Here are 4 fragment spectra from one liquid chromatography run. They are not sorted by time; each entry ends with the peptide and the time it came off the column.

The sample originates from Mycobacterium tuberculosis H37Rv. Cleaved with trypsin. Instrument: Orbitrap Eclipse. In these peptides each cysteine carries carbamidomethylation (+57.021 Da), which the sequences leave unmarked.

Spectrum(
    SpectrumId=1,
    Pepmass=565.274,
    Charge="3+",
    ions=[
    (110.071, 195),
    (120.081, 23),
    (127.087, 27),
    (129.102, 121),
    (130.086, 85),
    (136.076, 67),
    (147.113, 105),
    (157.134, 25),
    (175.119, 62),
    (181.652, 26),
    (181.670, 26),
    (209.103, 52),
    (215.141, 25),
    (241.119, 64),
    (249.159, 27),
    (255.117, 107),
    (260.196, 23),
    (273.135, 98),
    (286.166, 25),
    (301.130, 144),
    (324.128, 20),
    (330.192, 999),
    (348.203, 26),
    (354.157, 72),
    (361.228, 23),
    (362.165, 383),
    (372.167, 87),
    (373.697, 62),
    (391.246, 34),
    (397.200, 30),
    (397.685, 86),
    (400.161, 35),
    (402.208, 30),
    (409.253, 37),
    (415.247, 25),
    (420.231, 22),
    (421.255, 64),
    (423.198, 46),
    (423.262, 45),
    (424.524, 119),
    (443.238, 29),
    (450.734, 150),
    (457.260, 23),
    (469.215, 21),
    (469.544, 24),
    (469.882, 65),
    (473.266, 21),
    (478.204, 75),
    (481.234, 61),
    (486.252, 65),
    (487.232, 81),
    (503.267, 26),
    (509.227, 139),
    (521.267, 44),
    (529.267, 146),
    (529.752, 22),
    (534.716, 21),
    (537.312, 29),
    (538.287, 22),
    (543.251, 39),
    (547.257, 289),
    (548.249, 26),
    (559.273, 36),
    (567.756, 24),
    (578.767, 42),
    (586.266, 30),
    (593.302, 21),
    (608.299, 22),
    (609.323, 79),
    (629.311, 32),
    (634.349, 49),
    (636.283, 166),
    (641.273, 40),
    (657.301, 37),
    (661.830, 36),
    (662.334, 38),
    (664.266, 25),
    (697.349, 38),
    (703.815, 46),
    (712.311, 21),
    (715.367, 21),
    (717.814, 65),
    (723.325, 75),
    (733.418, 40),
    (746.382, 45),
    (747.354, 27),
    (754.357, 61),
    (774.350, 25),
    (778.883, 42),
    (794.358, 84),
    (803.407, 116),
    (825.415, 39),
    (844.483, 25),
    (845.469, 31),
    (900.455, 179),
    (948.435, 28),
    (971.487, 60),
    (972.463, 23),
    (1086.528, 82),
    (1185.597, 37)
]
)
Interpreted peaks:
147.113 → y1
260.196 → y2
423.262 → y3
538.287 → y4
609.323 → y5
746.382 → y6
373.697 → y6(2+)
803.407 → y7
402.208 → y7(2+)
900.455 → y8
450.734 → y8(2+)
971.487 → y9
486.252 → y9(2+)
1086.528 → y10
1185.597 → y11
593.302 → y11(2+)
661.830 → y12(2+)
697.349 → y13(2+)
778.883 → y14(2+)
301.130 → b2
372.167 → b3
509.227 → b4
255.117 → b4(2+)
608.299 → b5
723.325 → b6
362.165 → b6(2+)
794.358 → b7
397.685 → b7(2+)
948.435 → b9
543.251 → b10(2+)
578.767 → b11(2+)
636.283 → b12(2+)
717.814 → b13(2+)
774.350 → b14(2+)
129.102 → y1-H2O
130.086 → y1-NH3
521.267 → y4-NH3
354.157 → b3-H2O
273.135 → a2
481.234 → a4
559.273 → precursor-H2O(3+)
209.103 → internal AH
324.128 → internal HAD
423.198 → internal AHVD
478.204 → internal PGHAD
641.273 → internal PGHADY
110.071 → immonium H
136.076 → immonium Y
662.334 → y12(2+)+i
Best match: HYAHVDAPGHADYIK
Chance of being right: 99%
Retention time: 41.9 min

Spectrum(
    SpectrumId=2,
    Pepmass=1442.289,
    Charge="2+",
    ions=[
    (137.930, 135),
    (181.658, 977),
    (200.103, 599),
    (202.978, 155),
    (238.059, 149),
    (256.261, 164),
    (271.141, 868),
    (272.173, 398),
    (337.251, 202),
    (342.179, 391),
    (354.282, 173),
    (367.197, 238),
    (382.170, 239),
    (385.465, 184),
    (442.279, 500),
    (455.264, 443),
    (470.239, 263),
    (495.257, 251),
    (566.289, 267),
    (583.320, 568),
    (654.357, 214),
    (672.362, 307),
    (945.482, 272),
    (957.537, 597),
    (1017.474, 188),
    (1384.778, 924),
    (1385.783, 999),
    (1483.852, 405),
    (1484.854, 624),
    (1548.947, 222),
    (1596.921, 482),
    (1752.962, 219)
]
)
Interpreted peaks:
272.173 → y2
442.279 → y4
672.362 → y6
957.537 → y9
1384.778 → y14
1483.852 → y15
1596.921 → y16
200.103 → b2
271.141 → b3
342.179 → b4
470.239 → b5
583.320 → b6
654.357 → b7
945.482 → b9
566.289 → b6-NH3
1385.783 → y14+i
1484.854 → y15+i
Best match: AQAAQIAQYADGVIVGSALVTALTEGLPR
Chance of being right: 99%
Retention time: 128.4 min

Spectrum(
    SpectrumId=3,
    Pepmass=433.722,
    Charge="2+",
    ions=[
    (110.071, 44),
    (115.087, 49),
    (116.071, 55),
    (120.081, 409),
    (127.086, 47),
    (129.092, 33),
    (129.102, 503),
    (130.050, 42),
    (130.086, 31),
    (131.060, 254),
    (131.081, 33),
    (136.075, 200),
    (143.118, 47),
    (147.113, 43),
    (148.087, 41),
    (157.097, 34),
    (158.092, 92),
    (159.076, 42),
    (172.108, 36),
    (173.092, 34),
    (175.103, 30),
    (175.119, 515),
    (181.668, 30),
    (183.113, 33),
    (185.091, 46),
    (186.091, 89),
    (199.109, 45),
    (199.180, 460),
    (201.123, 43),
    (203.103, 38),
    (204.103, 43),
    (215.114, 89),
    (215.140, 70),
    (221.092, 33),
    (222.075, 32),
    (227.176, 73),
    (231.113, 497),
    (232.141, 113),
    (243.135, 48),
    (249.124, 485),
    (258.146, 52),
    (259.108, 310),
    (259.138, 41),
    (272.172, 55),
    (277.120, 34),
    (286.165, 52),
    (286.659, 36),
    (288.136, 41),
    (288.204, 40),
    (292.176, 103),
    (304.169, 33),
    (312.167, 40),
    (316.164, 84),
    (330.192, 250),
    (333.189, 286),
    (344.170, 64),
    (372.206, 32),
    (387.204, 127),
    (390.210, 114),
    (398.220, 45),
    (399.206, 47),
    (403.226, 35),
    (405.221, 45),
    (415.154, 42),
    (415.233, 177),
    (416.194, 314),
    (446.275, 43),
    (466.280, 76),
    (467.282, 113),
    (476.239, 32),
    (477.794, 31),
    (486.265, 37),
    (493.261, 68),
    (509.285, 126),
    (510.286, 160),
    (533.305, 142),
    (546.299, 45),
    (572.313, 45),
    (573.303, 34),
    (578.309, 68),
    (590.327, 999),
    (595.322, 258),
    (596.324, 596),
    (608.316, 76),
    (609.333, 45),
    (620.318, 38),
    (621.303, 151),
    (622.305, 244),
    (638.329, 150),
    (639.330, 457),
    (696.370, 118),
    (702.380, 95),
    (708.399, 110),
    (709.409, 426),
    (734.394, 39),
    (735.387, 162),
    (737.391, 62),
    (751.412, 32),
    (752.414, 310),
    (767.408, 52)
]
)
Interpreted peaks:
175.119 → y1
232.141 → y2
333.189 → y3
533.305 → y5
590.327 → y6
737.391 → y7
277.120 → b2
158.092 → y1-NH3
215.114 → y2-NH3
316.164 → y3-NH3
572.313 → y6-H2O
573.303 → y6-NH3
286.659 → y6-H2O(2+)
259.108 → b2-H2O
249.124 → a2
304.169 → internal FGV
120.081 → immonium F
Best match: EFGVTTGR
Chance of being right: 99%
Further peaks fit a co-eluting peptide: VASYSLAR (2+), giving b3 258.146, y4 446.275, y5 609.333, y6 696.370, y7 767.408
Retention time: 41.8 min

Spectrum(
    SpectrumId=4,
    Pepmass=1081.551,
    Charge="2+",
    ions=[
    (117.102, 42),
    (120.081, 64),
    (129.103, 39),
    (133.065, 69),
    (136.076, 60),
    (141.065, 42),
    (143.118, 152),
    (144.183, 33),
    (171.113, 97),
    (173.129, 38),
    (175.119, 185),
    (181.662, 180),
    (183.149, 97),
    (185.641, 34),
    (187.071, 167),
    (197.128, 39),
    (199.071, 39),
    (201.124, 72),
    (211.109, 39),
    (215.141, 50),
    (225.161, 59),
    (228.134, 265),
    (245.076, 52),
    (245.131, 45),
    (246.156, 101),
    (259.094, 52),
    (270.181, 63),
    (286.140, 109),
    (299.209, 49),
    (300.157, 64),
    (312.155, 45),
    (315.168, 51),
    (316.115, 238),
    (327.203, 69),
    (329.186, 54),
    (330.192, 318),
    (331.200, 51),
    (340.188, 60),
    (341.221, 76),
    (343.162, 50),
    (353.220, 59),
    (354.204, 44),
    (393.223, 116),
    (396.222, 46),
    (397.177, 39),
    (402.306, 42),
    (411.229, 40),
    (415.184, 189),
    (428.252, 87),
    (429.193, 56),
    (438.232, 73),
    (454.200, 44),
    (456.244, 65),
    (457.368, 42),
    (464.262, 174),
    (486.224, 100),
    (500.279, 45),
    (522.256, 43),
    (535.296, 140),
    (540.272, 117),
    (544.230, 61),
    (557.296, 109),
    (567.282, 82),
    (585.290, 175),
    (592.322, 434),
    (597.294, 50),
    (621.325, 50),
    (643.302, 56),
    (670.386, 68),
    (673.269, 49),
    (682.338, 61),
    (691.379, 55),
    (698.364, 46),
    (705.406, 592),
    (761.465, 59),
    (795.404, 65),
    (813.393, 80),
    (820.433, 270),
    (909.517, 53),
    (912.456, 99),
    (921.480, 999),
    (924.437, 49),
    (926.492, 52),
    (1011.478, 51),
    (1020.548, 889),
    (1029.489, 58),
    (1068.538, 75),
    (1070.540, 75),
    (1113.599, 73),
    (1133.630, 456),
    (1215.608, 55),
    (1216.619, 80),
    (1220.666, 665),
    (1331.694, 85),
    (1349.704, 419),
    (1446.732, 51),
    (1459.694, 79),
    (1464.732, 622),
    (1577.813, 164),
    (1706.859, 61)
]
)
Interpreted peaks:
175.119 → y1
246.156 → y2
393.223 → y3
464.262 → y4
535.296 → y5
592.322 → y6
705.406 → y7
820.433 → y8
921.480 → y9
1020.548 → y10
1133.630 → y11
1220.666 → y12
1349.704 → y13
1464.732 → y14
1577.813 → y15
1706.859 → y16
171.113 → b2
270.181 → b3
327.203 → b4
456.244 → b5
585.290 → b6
813.393 → b8
1331.694 → y13-H2O
1446.732 → y14-H2O
438.232 → b5-H2O
567.282 → b6-H2O
924.437 → b9-H2O
143.118 → a2
299.209 → a4
428.252 → a5
557.296 → a6
173.129 → internal SL-CO
187.071 → internal GE
201.124 → internal SL
245.076 → internal DE
259.094 → internal EE
286.140 → internal VGE
316.115 → internal GEE
415.184 → internal VGEE
120.081 → immonium F
Best match: GLVGEEIDESLVTDLGAAFAR
Chance of being right: 99%
Retention time: 119.9 min